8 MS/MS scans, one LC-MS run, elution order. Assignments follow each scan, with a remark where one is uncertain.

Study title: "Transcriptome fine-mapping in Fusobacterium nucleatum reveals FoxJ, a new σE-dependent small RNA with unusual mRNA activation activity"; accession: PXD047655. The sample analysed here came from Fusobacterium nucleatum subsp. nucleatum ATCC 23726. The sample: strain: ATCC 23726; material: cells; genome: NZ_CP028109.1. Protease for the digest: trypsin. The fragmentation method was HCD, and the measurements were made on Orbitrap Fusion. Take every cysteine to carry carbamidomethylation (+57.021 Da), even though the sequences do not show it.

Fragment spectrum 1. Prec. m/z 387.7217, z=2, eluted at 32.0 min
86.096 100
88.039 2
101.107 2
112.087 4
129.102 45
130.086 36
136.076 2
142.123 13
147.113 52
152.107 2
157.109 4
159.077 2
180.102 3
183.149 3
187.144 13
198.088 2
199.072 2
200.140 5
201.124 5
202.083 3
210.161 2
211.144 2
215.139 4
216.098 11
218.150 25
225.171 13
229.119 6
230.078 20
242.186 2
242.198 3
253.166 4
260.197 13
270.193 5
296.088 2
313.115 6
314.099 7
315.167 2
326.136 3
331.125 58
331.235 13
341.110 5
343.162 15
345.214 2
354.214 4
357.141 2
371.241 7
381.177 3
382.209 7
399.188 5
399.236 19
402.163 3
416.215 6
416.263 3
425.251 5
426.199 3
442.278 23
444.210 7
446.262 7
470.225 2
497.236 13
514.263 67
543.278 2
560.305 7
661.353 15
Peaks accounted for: L/I immonium at 86.10 | TND internal at 331.13 | y1 at 147.11 | y1-H2O at 129.10 | y1-NH3 at 130.09 | y2 at 218.15 | y6 at 661.35 | NDL internal at 343.16 | a2 at 187.14 | y3 at 331.24 | y5 at 560.31 | y4 at 446.26 | b4 at 444.21 | a4 at 416.22 | TND-H2O internal at 313.12 | y2-NH3 at 201.12 | y2-H2O at 200.14 | b2 at 215.14 | b4-H2O at 426.20 | y5-NH3 at 543.28 | K immonium at 101.11 | D immonium at 88.04
Peptide candidates:
1. ITNDLAK, high, 95%
Neutral mass: 773.429 Da

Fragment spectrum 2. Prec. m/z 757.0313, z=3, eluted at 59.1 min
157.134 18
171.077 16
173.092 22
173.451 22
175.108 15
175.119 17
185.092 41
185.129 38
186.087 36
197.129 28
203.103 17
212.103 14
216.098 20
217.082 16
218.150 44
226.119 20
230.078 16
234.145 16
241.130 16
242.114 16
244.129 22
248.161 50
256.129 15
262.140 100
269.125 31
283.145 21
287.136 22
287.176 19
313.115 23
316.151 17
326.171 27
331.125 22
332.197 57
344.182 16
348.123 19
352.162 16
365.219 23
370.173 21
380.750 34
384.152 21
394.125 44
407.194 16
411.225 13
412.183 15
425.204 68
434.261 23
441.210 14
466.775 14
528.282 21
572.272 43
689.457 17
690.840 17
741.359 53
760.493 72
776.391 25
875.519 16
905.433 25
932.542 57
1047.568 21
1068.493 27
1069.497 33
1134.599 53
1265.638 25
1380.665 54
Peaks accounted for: y2 at 248.16 | b3 at 186.09 | y21-NH3 2+ at 1069.50 | b4-H2O at 269.13 | y4 at 434.26 | b4 at 287.14 | b5-H2O at 370.17 | b6-H2O at 441.21
Peptide candidates:
1. GGATTADNTVDM[Oxidation]SDGNAKISVTK, low, 60%
Neutral mass: 2268.072 Da

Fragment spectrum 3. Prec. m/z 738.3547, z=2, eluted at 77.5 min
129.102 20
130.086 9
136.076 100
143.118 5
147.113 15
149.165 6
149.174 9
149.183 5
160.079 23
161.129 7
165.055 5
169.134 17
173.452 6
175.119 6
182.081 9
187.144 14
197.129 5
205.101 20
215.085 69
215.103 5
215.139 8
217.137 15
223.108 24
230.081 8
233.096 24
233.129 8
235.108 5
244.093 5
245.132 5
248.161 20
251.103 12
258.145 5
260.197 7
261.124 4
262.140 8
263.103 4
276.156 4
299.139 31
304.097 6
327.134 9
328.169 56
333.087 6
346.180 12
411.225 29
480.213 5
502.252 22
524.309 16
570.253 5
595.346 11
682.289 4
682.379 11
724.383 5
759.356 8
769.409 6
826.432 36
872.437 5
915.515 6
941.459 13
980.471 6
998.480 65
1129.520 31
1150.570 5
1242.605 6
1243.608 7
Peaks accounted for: Y immonium at 136.08 | a2 at 223.11 | b2-H2O at 233.10 | y1-H2O at 129.10 | y1 at 147.11 | b2 at 251.10 | y1-NH3 at 130.09 | y2 at 260.20 | y8 at 915.52
Peptide candidates:
1. SYYM[Oxidation]NGEIEIIK, low, 45%
Neutral mass: 1474.695 Da

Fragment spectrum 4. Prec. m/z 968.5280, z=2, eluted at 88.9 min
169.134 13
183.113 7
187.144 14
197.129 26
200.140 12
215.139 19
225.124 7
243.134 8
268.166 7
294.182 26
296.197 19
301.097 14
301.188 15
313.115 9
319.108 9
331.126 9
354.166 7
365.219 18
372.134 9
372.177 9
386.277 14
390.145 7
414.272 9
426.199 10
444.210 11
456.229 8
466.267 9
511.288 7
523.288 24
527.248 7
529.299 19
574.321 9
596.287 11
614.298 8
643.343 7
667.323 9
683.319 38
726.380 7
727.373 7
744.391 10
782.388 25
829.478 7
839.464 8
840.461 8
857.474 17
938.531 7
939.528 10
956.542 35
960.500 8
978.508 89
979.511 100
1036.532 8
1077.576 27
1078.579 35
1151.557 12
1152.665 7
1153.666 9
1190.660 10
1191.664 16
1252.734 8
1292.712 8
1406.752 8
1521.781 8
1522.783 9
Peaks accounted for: -
Peptide candidates: no reliable match
Neutral mass: 1935.041 Da
Some peaks fit a peptide that may have been co-isolated: KATIDNTIVPVVCGTAFK, charge 2, m/z 967.53; its peaks: b2 at 200.14 | y2 at 294.18 | b3 at 301.19 | y3 at 365.22 | b4 at 414.27 | y4 at 466.27 | y5 at 523.29 | b5 at 529.30 | b6 at 643.34 | y6 at 683.32 | b7 at 744.39 | y7 at 782.39 | b8 at 857.47 | b9 at 956.54 | y9 at 978.51 | y10 at 1077.58 | b11 at 1152.67 | y11 at 1190.66

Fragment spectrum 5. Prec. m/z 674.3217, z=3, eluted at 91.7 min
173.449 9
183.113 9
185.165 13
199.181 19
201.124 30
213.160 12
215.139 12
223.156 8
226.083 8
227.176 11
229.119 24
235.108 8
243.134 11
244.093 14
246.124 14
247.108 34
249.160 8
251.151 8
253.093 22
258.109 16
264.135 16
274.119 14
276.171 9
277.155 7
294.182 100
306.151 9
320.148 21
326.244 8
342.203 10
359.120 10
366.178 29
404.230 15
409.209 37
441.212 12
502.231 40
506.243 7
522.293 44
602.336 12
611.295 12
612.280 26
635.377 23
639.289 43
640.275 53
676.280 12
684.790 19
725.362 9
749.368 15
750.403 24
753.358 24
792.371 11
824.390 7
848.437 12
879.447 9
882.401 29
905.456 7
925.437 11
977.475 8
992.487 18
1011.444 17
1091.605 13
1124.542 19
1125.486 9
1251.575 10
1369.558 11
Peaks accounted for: y2 at 294.18 | b5-NH3 at 640.28 | y4 at 522.29 | b5-H2O at 639.29 | b4-H2O at 502.23 | y3 at 409.21 | ID-CO internal at 201.12 | IDH internal at 366.18 | b7-NH3 at 882.40 | b6-NH3 at 753.36 | ID internal at 229.12 | y6 at 750.40 | y5 at 635.38 | DH internal at 253.09 | b5-H2O 2+ at 320.15 | IL-CO internal at 199.18 | b11-H2O 2+ at 684.79 | b8-NH3 at 1011.44 | a2 at 264.14 | b2-H2O at 274.12 | EN internal at 244.09 | IE-CO internal at 215.14 | b7-H2O 2+ at 441.21 | IE internal at 243.13 | b11-NH3 at 1369.56 | IL internal at 227.18 | y10 at 1251.58 | DIL internal at 342.20 | NED internal at 359.12 | b9-NH3 at 1125.49 | y2-H2O at 276.17 | y7 at 879.45 | HI internal at 251.15 | HI-CO internal at 223.16 | EN-H2O internal at 226.08 | y2-NH3 at 277.16
Peptide candidates:
1. QYIDHIEENEDILDFK, high, 90%
Neutral mass: 2019.943 Da

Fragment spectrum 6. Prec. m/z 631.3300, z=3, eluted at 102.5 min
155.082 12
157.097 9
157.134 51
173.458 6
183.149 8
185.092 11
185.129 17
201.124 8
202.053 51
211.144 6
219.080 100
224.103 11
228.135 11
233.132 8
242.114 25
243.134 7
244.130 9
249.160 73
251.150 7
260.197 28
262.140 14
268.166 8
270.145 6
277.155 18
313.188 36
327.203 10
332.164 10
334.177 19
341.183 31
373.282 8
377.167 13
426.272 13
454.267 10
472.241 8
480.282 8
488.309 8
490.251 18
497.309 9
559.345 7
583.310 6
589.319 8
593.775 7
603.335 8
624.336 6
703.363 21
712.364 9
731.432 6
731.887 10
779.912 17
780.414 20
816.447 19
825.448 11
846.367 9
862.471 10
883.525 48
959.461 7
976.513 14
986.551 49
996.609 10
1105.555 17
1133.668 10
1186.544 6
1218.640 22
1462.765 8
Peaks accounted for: -
Peptide candidates: none found
Neutral mass: 1890.968 Da
Some peaks fit a peptide that may have been co-isolated: YLGLINVIDDK, charge 2, m/z 631.85; its peaks: y2 at 262.14 | b2 at 277.16 | b3 at 334.18 | y3 at 377.17 | y4 at 490.25 | y5 at 589.32 | y6 at 703.36 | y7 at 816.45 | y9 at 986.55

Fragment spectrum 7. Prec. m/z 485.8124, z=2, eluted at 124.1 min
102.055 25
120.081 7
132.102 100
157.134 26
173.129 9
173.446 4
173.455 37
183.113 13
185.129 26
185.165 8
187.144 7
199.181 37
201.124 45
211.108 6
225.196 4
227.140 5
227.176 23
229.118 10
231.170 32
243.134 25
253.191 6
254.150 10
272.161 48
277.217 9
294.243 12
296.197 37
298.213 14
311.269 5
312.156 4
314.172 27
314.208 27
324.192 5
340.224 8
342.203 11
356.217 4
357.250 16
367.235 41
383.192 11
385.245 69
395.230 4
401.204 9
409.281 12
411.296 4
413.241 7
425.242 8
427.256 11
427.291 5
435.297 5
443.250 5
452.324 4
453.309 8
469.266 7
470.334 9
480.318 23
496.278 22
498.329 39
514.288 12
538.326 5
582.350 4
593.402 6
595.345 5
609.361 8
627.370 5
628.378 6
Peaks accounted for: y1 at 132.10 | LSLA internal at 385.25 | SLA internal at 272.16 | b5 at 498.33 | b3-H2O at 296.20 | a2 at 199.18 | y2 at 231.17 | b3 at 314.21 | AIE internal at 314.17 | E immonium at 102.06 | b2 at 227.18 | b5-H2O at 480.32 | LAI internal at 298.21 | b4-H2O at 409.28 | y3-H2O at 342.20 | LAIE internal at 427.26 | SLA-H2O internal at 254.15 | a5 at 470.33 | AIEV internal at 413.24 | b6-H2O at 593.40 | b4 at 427.29
Peptide candidates:
1. ILSLAIEVI, high, 90%
Neutral mass: 969.610 Da

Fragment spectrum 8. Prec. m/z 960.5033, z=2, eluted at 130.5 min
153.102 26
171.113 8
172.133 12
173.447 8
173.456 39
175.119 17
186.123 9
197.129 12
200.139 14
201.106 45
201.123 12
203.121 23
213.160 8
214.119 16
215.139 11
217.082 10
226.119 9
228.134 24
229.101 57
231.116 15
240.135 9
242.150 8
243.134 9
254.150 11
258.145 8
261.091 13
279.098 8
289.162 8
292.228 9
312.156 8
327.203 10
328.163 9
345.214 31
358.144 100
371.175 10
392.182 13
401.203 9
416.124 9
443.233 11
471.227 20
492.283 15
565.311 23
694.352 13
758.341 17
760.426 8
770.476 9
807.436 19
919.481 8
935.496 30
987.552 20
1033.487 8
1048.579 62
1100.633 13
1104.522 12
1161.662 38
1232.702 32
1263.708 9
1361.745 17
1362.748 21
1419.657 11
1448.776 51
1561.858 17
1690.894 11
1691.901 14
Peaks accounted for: b3 at 358.14 | y8 at 1048.58 | b2 at 229.10 | y12 at 1448.78 | a2 at 201.11 | y9 at 1161.66 | y10 at 1232.70 | y7 at 935.50 | LN internal at 228.13 | y4 at 565.31 | y11 isotope at 1362.75 | b4 at 471.23 | y6 at 807.44 | y1 at 175.12 | b7 at 758.34 | y11 at 1361.75 | y13 at 1561.86 | LN-CO internal at 200.14 | y14 isotope at 1691.90 | y5 at 694.35 | ME internal at 261.09 | IS internal at 201.12 | y14 at 1690.89 | a4 at 443.23 | EI-CO internal at 215.14 | SE internal at 217.08 | EI internal at 243.13 | ISEA internal at 401.20 | y2 at 289.16 | LQ internal at 242.15
Peptide candidates:
1. PMEISEAILQLEYLNR as its M+1 isotope, high, 90%
Neutral mass: 1918.992 Da (M+1 peak)